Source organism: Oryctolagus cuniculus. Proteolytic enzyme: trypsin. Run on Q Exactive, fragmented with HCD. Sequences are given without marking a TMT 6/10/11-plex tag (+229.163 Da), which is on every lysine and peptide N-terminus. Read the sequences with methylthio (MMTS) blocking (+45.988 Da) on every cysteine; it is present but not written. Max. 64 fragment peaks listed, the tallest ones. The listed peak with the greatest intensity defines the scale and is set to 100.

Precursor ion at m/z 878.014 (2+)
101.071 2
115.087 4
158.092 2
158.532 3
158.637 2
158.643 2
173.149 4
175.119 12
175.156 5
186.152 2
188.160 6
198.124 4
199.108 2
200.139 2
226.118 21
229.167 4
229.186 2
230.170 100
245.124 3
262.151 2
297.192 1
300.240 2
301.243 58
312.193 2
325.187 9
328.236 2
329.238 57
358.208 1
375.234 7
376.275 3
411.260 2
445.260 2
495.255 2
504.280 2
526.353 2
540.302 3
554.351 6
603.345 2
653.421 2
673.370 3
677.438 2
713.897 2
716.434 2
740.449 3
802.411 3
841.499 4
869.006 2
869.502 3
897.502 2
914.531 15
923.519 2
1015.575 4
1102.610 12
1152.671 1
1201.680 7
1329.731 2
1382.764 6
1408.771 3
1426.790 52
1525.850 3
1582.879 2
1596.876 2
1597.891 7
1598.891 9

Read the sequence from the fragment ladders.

The uncharged mass of the precursor at m/z 878.014 (2+) is 1754.013 Da.

y series | from C-terminus | start H2O + H+ (19.018):
y1 175.119: +156.101 = R
y2 262.151: +87.032 = S
y3 375.234: +113.083 = L/I
y4 504.280: +129.046 = E
y5 603.345: +99.065 = V
y6 716.434: +113.089 = L/I
y8 914.531: +198.097 = a gap, perhaps P + T
y9 1015.575: +101.044 = T
y10 1102.610: +87.035 = S
y11 1201.680: +99.070 = V
y12 1329.731: +128.051 = Q
y13 1426.790: +97.059 = P
Beyond the last y ion, up to the whole peptide (MH+): 328.23 = V with the terminal +229.16

b-ion series, N-terminus onward, starting at 1.007 (a proton):
b1 329.238: +328.231 = V with the terminal +229.16
b3 554.351: +225.113 = a gap, perhaps P + Q
b4 653.421: +99.070 = V
b5 740.449: +87.028 = S
b6 841.499: +101.050 = T
b ion 1152.671: +311.172 = a gap that this step does not resolve

From these steps alone: VPQVST[198.097 Da]LVELSR. I and L are not distinguished.

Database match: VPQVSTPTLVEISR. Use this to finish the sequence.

198.097 Da is PT, whose residues add up to 198.100.
The whole peptide comes to 1754.014 Da, against 1754.013 measured.

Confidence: 99%
Fragment matches:
101.071,immonium Q
158.092,y1-NH3+
175.119,y1+
198.124,int(PQ-CO)
199.108,int(TP)
226.118,int(PQ)
230.170,whole tag
245.124,y2-NH3+
262.151,y2+
301.243,a1+
312.193,int(PTL)
325.187,int(PQV)
329.238,b1+
358.208,y3-NH3+
375.234,y3+
411.260,int(PTLV)
504.280,y4+
526.353,a3+
540.302,int(PTLVE)
554.351,b3+
603.345,y5+
653.421,b4+
713.897,y13++
716.434,y6+
740.449,b5+
841.499,b6+
869.006,precursor-H2O++
869.502,precursor-NH3++
897.502,y8-NH3+
914.531,y8+
1015.575,y9+
1102.610,y10+
1152.671,b9+
1201.680,y11+
1329.731,y12+
1408.771,y13-H2O+
1426.790,y13+